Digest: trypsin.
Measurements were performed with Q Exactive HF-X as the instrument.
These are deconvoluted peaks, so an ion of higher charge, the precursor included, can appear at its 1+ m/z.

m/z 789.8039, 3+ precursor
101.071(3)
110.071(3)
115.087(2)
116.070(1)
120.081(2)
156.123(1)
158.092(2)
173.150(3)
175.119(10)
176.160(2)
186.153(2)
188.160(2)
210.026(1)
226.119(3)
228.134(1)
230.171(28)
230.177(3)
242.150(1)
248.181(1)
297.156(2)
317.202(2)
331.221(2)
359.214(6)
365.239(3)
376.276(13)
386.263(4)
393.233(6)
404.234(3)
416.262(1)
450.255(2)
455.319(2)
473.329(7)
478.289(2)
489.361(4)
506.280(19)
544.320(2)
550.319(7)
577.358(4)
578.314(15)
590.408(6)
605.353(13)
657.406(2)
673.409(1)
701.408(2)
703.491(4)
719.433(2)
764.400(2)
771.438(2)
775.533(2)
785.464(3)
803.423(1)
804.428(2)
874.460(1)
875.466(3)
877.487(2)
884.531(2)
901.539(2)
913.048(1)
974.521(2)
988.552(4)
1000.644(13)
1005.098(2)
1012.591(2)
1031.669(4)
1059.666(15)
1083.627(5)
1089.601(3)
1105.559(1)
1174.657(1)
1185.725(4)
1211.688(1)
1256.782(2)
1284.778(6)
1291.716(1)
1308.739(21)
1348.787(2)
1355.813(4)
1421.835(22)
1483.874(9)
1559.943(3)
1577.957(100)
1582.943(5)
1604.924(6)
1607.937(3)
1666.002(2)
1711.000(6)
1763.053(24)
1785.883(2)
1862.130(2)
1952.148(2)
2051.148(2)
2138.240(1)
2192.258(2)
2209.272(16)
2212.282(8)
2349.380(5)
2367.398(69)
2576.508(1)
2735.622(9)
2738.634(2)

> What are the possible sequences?
1. (tmt)-EFVPK(tmt)PQAQVQLQQLR, probability 99%

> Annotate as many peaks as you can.
175.119 y1+ +R | 416.262 y3+ +QL | 544.320 y4+ +Q | 657.406 y5+ +L | 785.464 y6+ +Q | 393.233 y6++ | 884.531 y7+ +V | 1012.591 y8+ +Q | 1083.627 y9+ +A | 1211.688 y10+ +Q | 1308.739 y11+ +P | 1666.002 y12+ +K(tmt) | 1763.053 y13+ +P | 1862.130 y14+ +V | 1005.098 y15++ +F | 359.214 b1+ +(tmt)-E | 506.280 b2+ +F | 605.353 b3+ +V | 1059.666 b5+ +PK(tmt) | 1284.778 b7+ +PQ | 1355.813 b8+ +A | 1483.874 b9+ +Q | 1582.943 b10+ +V | 1711.000 b11+ +Q | 1952.148 b13+ +LQ | 158.092 y1-NH3+ | 1291.716 y11-NH3+ | 331.221 a1+ | 478.289 a2+ | 577.358 a3+ | 1031.669 a5+ | 1256.782 a7+ | 2367.398 prec+ | 297.156 int(PQA) | 101.071 Q immonium | 120.081 F immonium | 230.171 intact tag

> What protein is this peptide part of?
Ankyrin repeat domain-containing protein 35 (ANKRD35, Q8N283), residues 655 to 670.

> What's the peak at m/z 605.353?
At m/z 605.353: b3+, corresponding to the first 3 residues (EFV), charge 1+.